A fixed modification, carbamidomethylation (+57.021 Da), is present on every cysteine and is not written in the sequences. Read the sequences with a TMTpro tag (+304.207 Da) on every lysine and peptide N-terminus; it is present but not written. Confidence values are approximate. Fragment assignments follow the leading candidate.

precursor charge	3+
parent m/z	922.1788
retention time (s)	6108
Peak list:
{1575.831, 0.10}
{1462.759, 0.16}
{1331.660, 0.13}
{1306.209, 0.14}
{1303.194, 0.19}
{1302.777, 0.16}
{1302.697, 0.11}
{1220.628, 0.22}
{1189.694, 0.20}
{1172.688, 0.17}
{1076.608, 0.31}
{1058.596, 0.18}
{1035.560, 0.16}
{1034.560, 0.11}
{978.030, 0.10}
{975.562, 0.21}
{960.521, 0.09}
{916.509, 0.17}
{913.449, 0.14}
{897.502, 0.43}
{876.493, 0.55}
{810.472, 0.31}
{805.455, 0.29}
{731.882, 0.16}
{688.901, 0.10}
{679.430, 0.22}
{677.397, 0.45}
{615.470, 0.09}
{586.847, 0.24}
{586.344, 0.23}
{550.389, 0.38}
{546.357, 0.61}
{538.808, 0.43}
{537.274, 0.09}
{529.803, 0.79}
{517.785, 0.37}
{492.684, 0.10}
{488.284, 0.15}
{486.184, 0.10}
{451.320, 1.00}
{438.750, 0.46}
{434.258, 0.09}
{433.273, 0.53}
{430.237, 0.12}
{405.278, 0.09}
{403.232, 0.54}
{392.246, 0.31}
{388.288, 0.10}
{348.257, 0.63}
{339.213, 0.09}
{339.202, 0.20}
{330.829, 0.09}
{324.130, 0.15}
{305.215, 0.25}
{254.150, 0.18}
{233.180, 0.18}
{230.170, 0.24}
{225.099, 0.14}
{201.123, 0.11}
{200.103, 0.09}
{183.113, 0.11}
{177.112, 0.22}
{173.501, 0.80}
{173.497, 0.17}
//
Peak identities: y1 451.320 | y2 550.389 | y3 679.430 | y4 810.472 | y5 897.502 | y6 1034.560 | y6^2+ 517.785 | y8 1220.628 | y10 1462.759 | y10^2+ 731.882 | y11 1575.831 | b1 433.273 | b2 546.357 | b3 677.397 | b4 805.455 | b5 876.493 | b6 975.562 | b7 1076.608 | b8 1189.694 | b9 1302.777 | b15^2+ 978.030 | y9-H2O 1331.660 | y16-H2O^2+ 1035.560 | b7-H2O 1058.596 | a1 405.278 | parent-NH3^3+ 916.509 | internal VT-H2O 183.113 | internal QA 200.103 | internal VT 201.123 | internal HS 225.099 | internal GEH 324.130 | cleaved tag 305.215
Best hit: QIMQAVTLILEGEHSMEVK
ID confidence: 0.99
Chemical formula: C109[13C]14H208N26[15N]4O36S2; Monoisotopic mass: 2763.5160 Da; Mass error: -0.5 ppm; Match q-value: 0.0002; Species: Rattus norvegicus

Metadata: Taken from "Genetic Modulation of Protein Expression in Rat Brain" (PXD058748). Taxon: Rattus norvegicus. Sample conditions: material: whole brain. Digestion was done with trypsin. Data were collected with HCD fragmentation on Orbitrap Fusion.